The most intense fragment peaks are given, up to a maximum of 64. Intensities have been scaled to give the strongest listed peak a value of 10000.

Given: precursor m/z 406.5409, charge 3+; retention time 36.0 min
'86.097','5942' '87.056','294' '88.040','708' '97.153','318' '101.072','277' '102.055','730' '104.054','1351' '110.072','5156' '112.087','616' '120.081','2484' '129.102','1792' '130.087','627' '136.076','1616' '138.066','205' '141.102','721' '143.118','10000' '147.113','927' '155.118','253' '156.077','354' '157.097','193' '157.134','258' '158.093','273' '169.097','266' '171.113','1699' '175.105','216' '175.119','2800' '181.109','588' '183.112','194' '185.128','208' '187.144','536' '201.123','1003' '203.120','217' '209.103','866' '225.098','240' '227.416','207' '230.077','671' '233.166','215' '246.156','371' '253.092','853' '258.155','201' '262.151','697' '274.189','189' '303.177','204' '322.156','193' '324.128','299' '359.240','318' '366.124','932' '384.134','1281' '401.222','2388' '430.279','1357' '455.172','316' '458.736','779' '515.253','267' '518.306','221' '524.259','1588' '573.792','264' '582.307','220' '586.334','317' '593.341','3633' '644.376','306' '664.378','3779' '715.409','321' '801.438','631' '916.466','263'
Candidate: AVMDHAYALAR (very high)
PTMs: none
Chemical formula: C53H84N16O15S
Precursor error: -1.2 ppm
Explained intensity: 75%
Bonds covered: 10 of 10
Source protein: Helicase domain protein (Pden_3841, A1B8R3)
Position in protein: 433-443
Species: Paracoccus denitrificans
Observed mass: 1216.601 Da
Order not shown by the fragments: none
Ions assigned:
a2 143.12
imm. L/I 86.10
imm. H 110.07
y6 664.38
y5 593.34
y1 175.12
y7 2+ 401.22
b2 171.11
imm. Y 136.08
y9 2+ 524.26
y4 430.28
imm. M 104.05
int. MDH 384.13
int. HA 209.10
int. DH 253.09
y8 2+ 458.74
imm. D 88.04
y7 801.44
imm. R-NH3 112.09
int. HA-CO 181.11
y2 246.16
y3 359.24
int. MDHA 455.17
int. DHA 324.13
y1-NH3 158.09
y9-H2O 2+ 515.25
y10 2+ 573.79
y8 916.47
int. AL-CO 157.13
int. DH-CO 225.10
int. AL 185.13

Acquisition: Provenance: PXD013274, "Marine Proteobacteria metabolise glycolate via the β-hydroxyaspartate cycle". The biological material was derived from Paracoccus denitrificans PD1222. Experimental condition: strain: PD1222; material: cells; time: mid-exponential phase; extract: SDS lysate, tryptic peptides (SP3). The protein sample was treated with trypsin for digestion. Run on Q Exactive.